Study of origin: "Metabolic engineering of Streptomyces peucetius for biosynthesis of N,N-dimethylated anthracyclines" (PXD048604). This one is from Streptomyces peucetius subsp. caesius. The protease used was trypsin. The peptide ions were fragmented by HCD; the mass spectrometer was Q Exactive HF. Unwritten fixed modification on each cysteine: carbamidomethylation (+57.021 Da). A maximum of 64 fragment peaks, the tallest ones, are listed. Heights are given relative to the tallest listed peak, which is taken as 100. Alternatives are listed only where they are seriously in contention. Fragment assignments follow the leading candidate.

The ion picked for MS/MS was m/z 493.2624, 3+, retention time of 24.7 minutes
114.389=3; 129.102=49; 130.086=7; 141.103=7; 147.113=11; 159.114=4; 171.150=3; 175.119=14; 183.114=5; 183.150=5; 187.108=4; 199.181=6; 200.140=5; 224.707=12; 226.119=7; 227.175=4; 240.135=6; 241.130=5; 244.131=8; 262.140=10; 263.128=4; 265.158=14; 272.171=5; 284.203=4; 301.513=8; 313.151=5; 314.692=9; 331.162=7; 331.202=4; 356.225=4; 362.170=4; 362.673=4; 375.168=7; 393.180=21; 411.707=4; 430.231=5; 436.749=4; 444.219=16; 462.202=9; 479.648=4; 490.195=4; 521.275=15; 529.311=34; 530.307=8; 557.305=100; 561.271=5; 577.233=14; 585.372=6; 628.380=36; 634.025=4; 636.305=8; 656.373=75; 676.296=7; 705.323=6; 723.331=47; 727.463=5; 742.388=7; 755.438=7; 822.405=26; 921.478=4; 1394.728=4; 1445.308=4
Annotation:
m/z 147.113: y1 +K
m/z 262.140: y2 +D
m/z 393.180: y3 +M
m/z 521.275: y4 +K
m/z 636.305: y5 +D
m/z 723.331: y6 +S
m/z 362.170: y6 2+
m/z 822.405: y7 +V
m/z 411.707: y7 2+
m/z 921.478: y8 +V
m/z 444.219: b4
m/z 557.305: b5 +L
m/z 656.373: b6 +V
m/z 755.438: b7 +V
m/z 129.102: y1-H2O
m/z 130.086: y1-NH3
m/z 244.131: y2-H2O
m/z 375.168: y3-H2O
m/z 705.323: y6-H2O
m/z 241.130: b2-NH3
m/z 529.311: a5
m/z 628.380: a6
m/z 159.114: internal-VS-CO
m/z 187.108: internal-VS
m/z 313.151: internal-SDK-H2O
m/z 331.162: internal-SDK
m/z 430.231: internal-VSDK
m/z 462.202: internal-SDKM
m/z 490.195: internal-DKMD
Ranking:
- TREGLVVSDKMDK | high
Bond coverage: 9 of 12 | Source protein: Small ribosomal subunit protein uS17 (rpsQ, A0ABY6ID45) | Residues: 18-30 | Organism: Streptomyces peucetius | Measured neutral mass: 1476.765 Da | Order taken from the database: T1-G4